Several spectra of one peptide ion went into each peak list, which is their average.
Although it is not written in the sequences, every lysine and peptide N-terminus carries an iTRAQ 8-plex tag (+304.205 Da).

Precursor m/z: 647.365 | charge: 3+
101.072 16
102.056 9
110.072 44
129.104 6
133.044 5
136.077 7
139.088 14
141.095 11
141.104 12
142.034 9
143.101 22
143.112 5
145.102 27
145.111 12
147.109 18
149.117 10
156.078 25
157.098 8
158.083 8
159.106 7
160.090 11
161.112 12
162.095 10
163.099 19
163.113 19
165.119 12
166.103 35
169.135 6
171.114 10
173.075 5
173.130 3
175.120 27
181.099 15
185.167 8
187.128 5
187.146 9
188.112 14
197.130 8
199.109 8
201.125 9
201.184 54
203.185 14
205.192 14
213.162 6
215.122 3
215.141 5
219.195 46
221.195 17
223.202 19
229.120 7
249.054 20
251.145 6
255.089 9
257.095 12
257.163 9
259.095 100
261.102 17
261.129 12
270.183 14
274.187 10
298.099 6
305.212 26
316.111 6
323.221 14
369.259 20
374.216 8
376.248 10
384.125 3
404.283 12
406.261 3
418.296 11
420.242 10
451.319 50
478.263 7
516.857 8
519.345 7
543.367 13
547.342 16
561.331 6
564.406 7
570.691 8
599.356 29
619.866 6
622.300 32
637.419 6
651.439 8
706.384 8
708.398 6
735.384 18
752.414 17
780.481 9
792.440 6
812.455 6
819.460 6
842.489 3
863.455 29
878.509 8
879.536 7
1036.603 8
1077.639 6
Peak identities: y1 at 451.319; y2 at 564.406; y3 at 651.439; y4 at 780.481; y5 at 879.536; y7 at 1077.639; b1 at 420.242; b3 at 622.300; b4 at 735.384; b5 at 863.455; y2-NH3++ at 274.187; y10-H2O++ at 708.398; y11-NH3++ at 752.414; immonium Q at 101.072; immonium E at 102.056; tag ion at 305.212
Sequence: N[Deamidated]SDIQPTVESLK
Reliability: very strong
Modified residues: deamidation on N1
Monoisotopic mass: 1939.0723 Da
Explained intensity: 19%
From protein: Histidine-binding periplasmic protein (hisJ, P0AEU0)
Taxon: Escherichia coli

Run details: Species: Escherichia coli. The technique used to fragment the peptides was HCD.